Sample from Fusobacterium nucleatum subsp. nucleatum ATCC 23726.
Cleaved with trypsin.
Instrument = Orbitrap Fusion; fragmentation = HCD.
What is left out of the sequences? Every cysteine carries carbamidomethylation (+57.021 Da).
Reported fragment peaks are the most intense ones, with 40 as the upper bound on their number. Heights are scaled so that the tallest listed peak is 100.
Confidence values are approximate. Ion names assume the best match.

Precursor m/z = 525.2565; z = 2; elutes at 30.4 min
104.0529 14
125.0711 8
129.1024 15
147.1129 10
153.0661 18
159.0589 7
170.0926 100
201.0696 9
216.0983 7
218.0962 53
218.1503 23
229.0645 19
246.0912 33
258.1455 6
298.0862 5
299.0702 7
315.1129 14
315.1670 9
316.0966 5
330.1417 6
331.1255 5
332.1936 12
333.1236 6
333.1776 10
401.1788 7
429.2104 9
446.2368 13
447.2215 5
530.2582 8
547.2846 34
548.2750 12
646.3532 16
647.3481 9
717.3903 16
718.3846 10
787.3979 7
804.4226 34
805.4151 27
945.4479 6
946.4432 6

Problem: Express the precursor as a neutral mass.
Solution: 1048.498 Da, where the mass equals 2 times (m/z − 1.00728).

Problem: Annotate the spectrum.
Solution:
| m/z | ion |
|---|---|
| 147.1129 | y(1) +K |
| 218.1503 | y(2) +A |
| 332.1936 | y(3) +N |
| 446.2368 | y(4) +N |
| 547.2846 | y(5) +T |
| 646.3532 | y(6) +V |
| 717.3903 | y(7) +A |
| 804.4226 | y(8) +S |
| 246.0912 | b(2) +NM |
| 333.1236 | b(3) +S |
| 129.1024 | y(1)-H2O |
| 315.1670 | y(3)-NH3 |
| 429.2104 | y(4)-NH3 |
| 530.2582 | y(5)-NH3 |
| 787.3979 | y(8)-NH3 |
| 229.0645 | b(2)-NH3 |
| 315.1129 | b(3)-H2O |
| 316.0966 | b(3)-NH3 |
| 218.0962 | a(2) |
| 216.0983 | int(TN) |
| 258.1455 | int(SAV) |
| 330.1417 | int(TNN) |
| 401.1788 | int(TNNA) |
| 104.0529 | imm M |

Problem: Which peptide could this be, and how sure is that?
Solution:
1. NMSAVTNNAK | 99%

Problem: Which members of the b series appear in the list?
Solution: b2 and b3.

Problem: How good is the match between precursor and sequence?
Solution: That is an error of +1.2 ppm, since the calculated m/z is 525.2558.

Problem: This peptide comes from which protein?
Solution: Lipoprotein (HMPREF0397_1348, D5RDR3), residues 51 to 60.

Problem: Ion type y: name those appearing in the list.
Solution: y1, y2, y3, y4, y5, y6, y7 and y8.